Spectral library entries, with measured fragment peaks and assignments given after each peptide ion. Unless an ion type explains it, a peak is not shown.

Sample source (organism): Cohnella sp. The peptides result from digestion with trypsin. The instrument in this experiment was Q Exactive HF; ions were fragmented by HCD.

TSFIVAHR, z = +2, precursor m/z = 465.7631
110.072: 26 <imm(H)>
120.081: 84 <imm(F)>
161.092: 55 <a2>
171.077: 11 <b2-H2O>
171.113: 6 <internal-VA>
175.120: 53 <y1>
189.087: 37 <b2>
233.165: 25 <internal-FI-CO>
261.160: 9 <internal-FI>
298.188: 8 <y5^2>
312.181: 11 <y2>
318.145: 39 <b3-H2O>
336.156: 19 <b3>
371.722: 15 <y6^2>
383.215: 40 <y3>
415.237: 8 <y7^2>
482.284: 100 <y4>
595.369: 62 <y5>
742.438: 43 <y6>
829.468: 7 <y7>
Conf.: almost certain

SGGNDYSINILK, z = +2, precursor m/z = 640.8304
117.067: 15 <a2>
129.103: 41 <y1-H2O>
130.086: 27 <y1-NH3>
136.076: 48 <imm(Y)>
145.061: 47 <b2>
147.113: 54 <y1>
202.083: 24 <b3>
260.198: 52 <y2>
287.099: 18 <internal-GND>
299.100: 16 <b4-NH3>
316.127: 20 <b4>
373.282: 13 <y3>
403.162: 13 <a5>
413.142: 17 <b5-H2O>
414.126: 29 <b5-NH3>
431.152: 19 <b5>
487.326: 37 <y4>
600.410: 24 <y5>
632.310: 15 <precursor-NH3^2>
687.443: 100 <y6>
850.509: 67 <y7>
965.541: 37 <y8>
Conf.: almost certain

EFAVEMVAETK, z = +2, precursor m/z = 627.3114
102.055: 16 <a1>
120.081: 57 <imm(F)>
129.102: 39 <y1-H2O>
130.086: 24 <y1-NH3>
147.113: 35 <y1>
248.161: 32 <y2>
249.124: 79 <a2>
259.108: 23 <b2-H2O>
277.118: 40 <b2>
330.143: 38 <b3-H2O>
348.154: 29 <b3>
377.207: 11 <y3>
429.212: 13 <b4-H2O>
431.198: 12 <internal-AVEM>
448.240: 40 <y4>
547.307: 24 <y5>
558.258: 12 <b5-H2O>
678.351: 56 <y6>
789.381: 19 <y7-H2O>
807.391: 100 <y7>
906.458: 36 <y8>
977.500: 51 <y9>
Conf.: almost certain